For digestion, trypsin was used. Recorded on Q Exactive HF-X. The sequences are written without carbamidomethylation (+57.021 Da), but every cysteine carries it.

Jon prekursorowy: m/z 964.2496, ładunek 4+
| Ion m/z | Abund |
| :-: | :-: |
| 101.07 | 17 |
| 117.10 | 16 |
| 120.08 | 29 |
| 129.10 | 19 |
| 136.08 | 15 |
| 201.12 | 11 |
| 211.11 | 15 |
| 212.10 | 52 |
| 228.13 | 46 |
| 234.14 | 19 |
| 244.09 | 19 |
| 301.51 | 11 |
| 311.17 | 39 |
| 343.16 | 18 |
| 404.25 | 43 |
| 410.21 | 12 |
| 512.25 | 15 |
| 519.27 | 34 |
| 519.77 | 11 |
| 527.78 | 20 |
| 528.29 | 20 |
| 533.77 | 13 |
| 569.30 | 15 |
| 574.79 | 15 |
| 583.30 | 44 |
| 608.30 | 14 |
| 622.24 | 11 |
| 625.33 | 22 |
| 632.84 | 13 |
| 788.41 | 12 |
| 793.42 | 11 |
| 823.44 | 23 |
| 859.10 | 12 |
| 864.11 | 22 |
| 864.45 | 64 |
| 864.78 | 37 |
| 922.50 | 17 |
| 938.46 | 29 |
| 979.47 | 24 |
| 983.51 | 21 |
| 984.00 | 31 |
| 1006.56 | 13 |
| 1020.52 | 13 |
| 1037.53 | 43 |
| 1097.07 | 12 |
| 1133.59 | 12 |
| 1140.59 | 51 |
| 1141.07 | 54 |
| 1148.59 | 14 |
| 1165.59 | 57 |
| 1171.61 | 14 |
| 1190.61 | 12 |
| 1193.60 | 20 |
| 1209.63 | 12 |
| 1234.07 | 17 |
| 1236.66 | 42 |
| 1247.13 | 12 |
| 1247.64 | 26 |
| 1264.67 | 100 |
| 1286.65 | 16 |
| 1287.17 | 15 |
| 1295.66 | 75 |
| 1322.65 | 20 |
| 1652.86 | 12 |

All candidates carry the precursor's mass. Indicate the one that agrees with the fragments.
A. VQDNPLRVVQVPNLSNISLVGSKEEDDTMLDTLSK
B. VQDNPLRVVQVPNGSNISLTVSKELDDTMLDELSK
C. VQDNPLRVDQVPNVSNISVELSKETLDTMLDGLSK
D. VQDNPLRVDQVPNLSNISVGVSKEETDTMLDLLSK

It's C: VQDNPLRVDQVPNVSNISVELSKETLDTMLDGLSK. b and y ions matched to peaks: 7 for A, 6 for B, 23 for C and 16 for D.

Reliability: confident
Interpreted peaks: 101.07 imm Q; 129.10 y1-H2O; 201.12 internal IS; 211.11 b2-NH3; 212.10 internal NP; 228.13 b2; 234.14 y2; 244.09 internal QD; 311.17 internal VPN; 343.16 b3; 404.25 y4; 519.27 y5; 574.79 b10-NH3 2+; 583.30 b10 2+; 625.33 internal PNVSNI; 632.84 b11 2+; 823.44 b7; 864.11 y24 3+; 864.45 y8; 922.50 b8; 979.47 y9; 983.51 y18 2+; 1020.52 b9-NH3; 1037.53 b9; 1097.07 y20 2+; 1140.59 y21 2+; 1165.59 b10; 1193.60 y11; 1209.63 y33 3+; 1236.66 a11; 1247.13 y23 2+; 1247.64 b11-NH3; 1264.67 b11; 1286.65 y24-H2O 2+; 1287.17 y24-NH3 2+; 1295.66 y24 2+; 1322.65 y12